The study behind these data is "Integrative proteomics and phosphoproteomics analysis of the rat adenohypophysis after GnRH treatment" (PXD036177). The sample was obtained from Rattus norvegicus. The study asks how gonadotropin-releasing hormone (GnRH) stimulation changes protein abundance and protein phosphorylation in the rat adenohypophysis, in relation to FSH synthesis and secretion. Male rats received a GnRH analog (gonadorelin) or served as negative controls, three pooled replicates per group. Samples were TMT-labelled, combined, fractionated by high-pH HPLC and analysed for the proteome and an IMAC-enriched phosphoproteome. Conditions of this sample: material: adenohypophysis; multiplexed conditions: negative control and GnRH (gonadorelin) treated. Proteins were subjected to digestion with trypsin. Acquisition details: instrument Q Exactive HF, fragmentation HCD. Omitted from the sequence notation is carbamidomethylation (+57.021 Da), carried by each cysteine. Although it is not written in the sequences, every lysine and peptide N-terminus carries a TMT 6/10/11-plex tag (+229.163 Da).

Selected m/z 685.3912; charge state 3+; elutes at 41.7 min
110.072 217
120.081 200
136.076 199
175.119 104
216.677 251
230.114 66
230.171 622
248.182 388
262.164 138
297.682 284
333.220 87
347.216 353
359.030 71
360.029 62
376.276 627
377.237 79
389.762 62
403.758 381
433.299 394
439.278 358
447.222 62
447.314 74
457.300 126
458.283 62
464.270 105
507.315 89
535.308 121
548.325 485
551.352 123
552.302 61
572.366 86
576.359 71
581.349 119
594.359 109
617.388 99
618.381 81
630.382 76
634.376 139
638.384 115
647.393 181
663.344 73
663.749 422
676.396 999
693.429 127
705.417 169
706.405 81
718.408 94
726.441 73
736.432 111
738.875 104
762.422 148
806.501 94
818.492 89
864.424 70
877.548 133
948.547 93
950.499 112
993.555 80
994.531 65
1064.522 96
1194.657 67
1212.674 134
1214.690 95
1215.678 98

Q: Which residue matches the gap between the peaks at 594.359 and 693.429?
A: The difference is 99.070, which corresponds to valine (V), residue mass 99.068.

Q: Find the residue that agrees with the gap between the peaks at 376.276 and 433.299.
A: They sit 57.023 apart, and that matches glycine (G) (residue mass 57.021).

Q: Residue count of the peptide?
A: The peptide is 16 residues long.

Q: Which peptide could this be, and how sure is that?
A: VGHAVLAINGMDVN[Deamidated]GK
Est. probability: 99%
Runners-up: none found

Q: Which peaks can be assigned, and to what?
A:
m/z 110.072: Imm-H
m/z 230.171: intact tag
m/z 262.164: b(3)++
m/z 297.682: b(4)++
m/z 347.216: b(5)++
m/z 376.276: y(1)
m/z 403.758: b(6)++
m/z 433.299: y(2)
m/z 439.278: b(7)++
m/z 548.325: y(3)
m/z 581.349: b(10)++
m/z 594.359: b(4)
m/z 647.393: y(4)
m/z 693.429: b(5)
m/z 762.422: y(5)
m/z 877.548: b(7)
m/z 1064.522: y(8)

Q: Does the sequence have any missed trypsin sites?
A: The peptide contains none.

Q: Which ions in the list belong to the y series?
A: y1, y2, y3, y4, y5 and y8.

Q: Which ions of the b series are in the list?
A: b3, b4, b5, b6, b7 and b10.

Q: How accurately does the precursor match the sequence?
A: Using the theoretical m/z of 685.3871, one obtains an error of +5.9 ppm.